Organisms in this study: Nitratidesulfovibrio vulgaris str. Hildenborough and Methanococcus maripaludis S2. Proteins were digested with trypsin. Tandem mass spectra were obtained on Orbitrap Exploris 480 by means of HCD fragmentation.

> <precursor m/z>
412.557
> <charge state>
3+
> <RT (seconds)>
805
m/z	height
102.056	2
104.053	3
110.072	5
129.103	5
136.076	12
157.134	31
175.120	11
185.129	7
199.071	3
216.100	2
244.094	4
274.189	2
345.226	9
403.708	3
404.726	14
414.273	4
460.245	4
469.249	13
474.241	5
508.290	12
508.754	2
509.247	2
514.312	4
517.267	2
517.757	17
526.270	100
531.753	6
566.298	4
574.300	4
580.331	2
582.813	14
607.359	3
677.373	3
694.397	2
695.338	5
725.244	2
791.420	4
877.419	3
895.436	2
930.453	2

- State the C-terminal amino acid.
  Arginine [R].

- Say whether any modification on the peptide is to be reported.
  No.

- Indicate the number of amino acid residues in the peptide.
  10 residues long.

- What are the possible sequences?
  - ALNENYSIRR (0.99)

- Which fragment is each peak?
  Imm-E (102.056), Imm-Y (136.076), a2 (157.134), y1 (175.120), b2 (185.129), int. NE-28 (216.100), int. NE (244.094), y6(2+) (404.726), y7-18(2+) (460.245), y7(2+) (469.249), y4-17 (514.312), y8-18(2+) (517.267), y8-17(2+) (517.757), y8(2+) (526.270), y9-17(2+) (574.300), y9(2+) (582.813), y5-17 (677.373), y5 (694.397), y6-17 (791.420)

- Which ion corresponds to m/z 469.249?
  Identity of m/z 469.249: y7(2+) - the last 7 residues (ENYSIRR), charge 2+.